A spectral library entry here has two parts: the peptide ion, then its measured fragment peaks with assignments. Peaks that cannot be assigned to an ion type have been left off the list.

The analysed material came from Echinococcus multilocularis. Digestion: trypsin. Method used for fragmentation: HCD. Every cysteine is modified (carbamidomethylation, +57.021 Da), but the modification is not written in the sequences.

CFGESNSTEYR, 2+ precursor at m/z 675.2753
(102.055, 2) (immonium E)
(112.087, 2) (immonium R-NH3)
(120.081, 17) (immonium F)
(133.043, 24) (a(1))
(136.076, 2) (immonium Y)
(158.092, 3) (y(1)-NH3)
(159.077, 2) (GE-CO internal)
(175.119, 14) (y(1))
(187.071, 6) (GE internal)
(202.083, 1) (SN internal)
(205.096, 2) (FG internal)
(280.111, 100) (a(2))
(308.106, 15) (b(2))
(321.155, 4) (y(2)-NH3)
(334.140, 2) (FGE internal)
(338.182, 21) (y(2))
(365.128, 20) (b(3))
(467.229, 4) (y(3))
(494.172, 2) (b(4))
(568.273, 6) (y(4))
(655.305, 10) (y(5))
(666.267, 2) (parent-H2O 2+)
(752.324, 2) (y(6)-NH3)
(769.347, 11) (y(6))
(838.365, 2) (y(7)-H2O)
(856.380, 33) (y(7))
(967.406, 2) (y(8)-H2O)
(985.424, 10) (y(8))
(1024.433, 5) (y(9)-H2O)
(1025.421, 6) (y(9)-NH3)
(1042.444, 62) (y(9))
(1189.514, 5) (y(10))
Probability: 99%

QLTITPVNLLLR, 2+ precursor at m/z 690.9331
(101.071, 9) (a(1))
(169.133, 13) (PV-CO internal)
(175.119, 23) (y(1))
(187.144, 19) (LT-CO internal)
(197.129, 40) (PV internal)
(200.139, 6) (NL-CO internal)
(214.155, 49) (a(2))
(215.139, 19) (LT internal)
(224.139, 19) (b(2)-H2O)
(225.123, 10) (b(2)-NH3)
(228.134, 4) (NL internal)
(242.150, 26) (b(2))
(288.202, 5) (y(2))
(298.178, 7) (TPV internal)
(311.171, 6) (PVN internal)
(316.186, 7) (TIT internal)
(325.187, 28) (b(3)-H2O)
(326.169, 19) (b(3)-NH3)
(343.197, 11) (b(3))
(401.288, 5) (y(3))
(411.259, 5) (ITPV internal)
(412.770, 6) (y(7) 2+)
(424.257, 5) (PVNL internal)
(438.271, 5) (b(4)-H2O)
(537.337, 4) (PVNLL internal)
(540.304, 10) (b(5)-NH3)
(628.414, 9) (y(5))
(681.926, 7) (parent-H2O 2+)
(727.480, 5) (y(6))
(807.504, 4) (y(7)-NH3)
(824.534, 100) (y(7))
(925.583, 59) (y(8))
(1038.666, 27) (y(9))
(1139.713, 65) (y(10))
Probability: 99%

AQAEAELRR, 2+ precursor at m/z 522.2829
(84.045, 17) (immonium E-H2O)
(86.097, 100) (immonium L/I)
(101.071, 12) (immonium Q)
(102.055, 11) (immonium E)
(112.087, 16) (immonium R-NH3)
(172.108, 6) (a(2))
(173.092, 6) (AE-CO internal)
(175.119, 64) (y(1))
(183.076, 33) (b(2)-NH3)
(200.103, 59) (b(2))
(201.087, 8) (AE internal)
(271.140, 14) (b(3))
(322.695, 20) (y(5) 2+)
(422.735, 14) (y(7) 2+)
(427.278, 5) (y(3)-NH3)
(444.304, 9) (y(3))
(478.254, 10) (y(8)-NH3 2+)
(486.764, 11) (y(8) 2+)
(513.277, 7) (parent-H2O 2+)
(556.318, 7) (y(4)-NH3)
(627.358, 14) (y(5)-NH3)
(644.383, 10) (y(5))
(756.399, 10) (y(6)-NH3)
(827.437, 25) (y(7)-NH3)
(844.462, 13) (y(7))
(869.445, 11) (b(8))
Probability: 99%

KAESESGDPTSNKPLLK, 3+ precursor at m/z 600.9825
(129.102, 95) (y(1)-H2O)
(130.086, 24) (y(1)-NH3)
(147.113, 28) (y(1))
(200.139, 8) (b(2))
(260.087, 12) (SGD internal)
(260.197, 15) (y(2))
(324.230, 8) (PLL internal)
(329.182, 11) (b(3))
(450.779, 11) (y(8) 2+)
(470.334, 46) (y(4))
(490.301, 8) (y(9)-H2O 2+)
(499.302, 43) (y(9) 2+)
(545.257, 18) (b(5))
(712.472, 13) (y(6))
(799.504, 45) (y(7))
(804.336, 100) (b(8))
(900.550, 21) (y(8))
(997.599, 25) (y(9))
Probability: 99%